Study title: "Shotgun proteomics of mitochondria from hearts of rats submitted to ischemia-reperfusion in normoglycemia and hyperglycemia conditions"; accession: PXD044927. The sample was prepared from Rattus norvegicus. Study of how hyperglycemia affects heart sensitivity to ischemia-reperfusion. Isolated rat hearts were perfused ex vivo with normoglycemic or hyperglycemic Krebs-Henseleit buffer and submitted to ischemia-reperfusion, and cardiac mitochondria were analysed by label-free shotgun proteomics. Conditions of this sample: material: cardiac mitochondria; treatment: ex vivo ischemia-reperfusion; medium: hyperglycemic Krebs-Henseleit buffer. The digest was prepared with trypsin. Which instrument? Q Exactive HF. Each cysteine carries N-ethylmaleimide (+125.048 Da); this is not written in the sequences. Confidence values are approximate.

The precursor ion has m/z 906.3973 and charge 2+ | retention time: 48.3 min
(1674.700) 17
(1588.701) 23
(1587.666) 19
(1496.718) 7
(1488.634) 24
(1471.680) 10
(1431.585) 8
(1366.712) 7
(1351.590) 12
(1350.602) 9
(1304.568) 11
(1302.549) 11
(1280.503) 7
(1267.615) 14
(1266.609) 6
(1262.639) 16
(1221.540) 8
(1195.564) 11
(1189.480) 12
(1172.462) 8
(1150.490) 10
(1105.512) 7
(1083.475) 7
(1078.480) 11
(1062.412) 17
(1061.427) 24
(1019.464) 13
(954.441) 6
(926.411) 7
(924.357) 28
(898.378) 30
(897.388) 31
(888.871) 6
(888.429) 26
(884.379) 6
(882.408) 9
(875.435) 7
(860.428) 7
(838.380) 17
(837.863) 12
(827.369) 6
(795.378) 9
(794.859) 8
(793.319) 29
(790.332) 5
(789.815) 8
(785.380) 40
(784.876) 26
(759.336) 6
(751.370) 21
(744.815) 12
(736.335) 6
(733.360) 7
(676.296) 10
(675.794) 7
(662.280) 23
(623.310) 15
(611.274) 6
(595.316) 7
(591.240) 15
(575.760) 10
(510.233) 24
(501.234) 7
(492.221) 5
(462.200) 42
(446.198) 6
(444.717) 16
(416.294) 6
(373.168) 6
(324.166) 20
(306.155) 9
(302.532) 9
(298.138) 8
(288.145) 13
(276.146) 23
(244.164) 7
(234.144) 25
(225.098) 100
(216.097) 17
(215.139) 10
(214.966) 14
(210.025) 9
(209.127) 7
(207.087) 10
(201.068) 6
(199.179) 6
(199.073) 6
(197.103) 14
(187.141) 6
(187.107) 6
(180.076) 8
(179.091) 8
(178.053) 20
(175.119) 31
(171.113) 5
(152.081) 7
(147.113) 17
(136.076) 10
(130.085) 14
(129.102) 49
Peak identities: 147.113: y1 +K; 234.144: y2 +S; 462.200: y3 +C; 591.240: y4 +E; 662.280: y5 +A; 793.319: y6 +M; 924.357: y7 +M; 1061.427: y8 +H; 1189.480: y9 +Q; 1302.549: y10 +L; 1431.585: y11 +E; 1488.634: y12 +G; 744.815: y12 2+; 1587.666: y13 +V; 1674.700: y14 +S; 837.863: y14 2+; 225.098: b2 +HS; 324.166: b3 +V; 510.233: b5 +GE; 623.310: b6 +L; 751.370: b7 +Q; 888.429: b8 +H; 444.717: b8 2+; 1019.464: b9 +M; 1150.490: b10 +M; 575.760: b10 2+; 1221.540: b11 +A; 611.274: b11 2+; 1350.602: b12 +E; 675.794: b12 2+; 789.815: b13 2+ +C; 129.102: y1-H2O; 130.085: y1-NH3; 1172.462: y9-NH3; 207.087: b2-H2O; 306.155: b3-H2O; 492.221: b5-H2O; 733.360: b7-H2O; 501.234: b9-H2O 2+; 197.103: a2; 595.316: a6; 860.428: a8; 897.388: precursor-H2O 2+; 187.107: int(SV); 373.168: int(SVGE); 676.296: b12 2+ M+1
Possible sequences:
1. HSVGELQHMMAECSK [0.99]
Modifications: only the fixed ones; Formula: C74H118N22O25S3; Theoretical neutral mass: 1810.7801 Da; Intensity explained: 57%; Backbone bonds with an ion: 14 of 14; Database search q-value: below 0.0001; Observed mass: 1810.780 Da; Order not shown by the fragments: none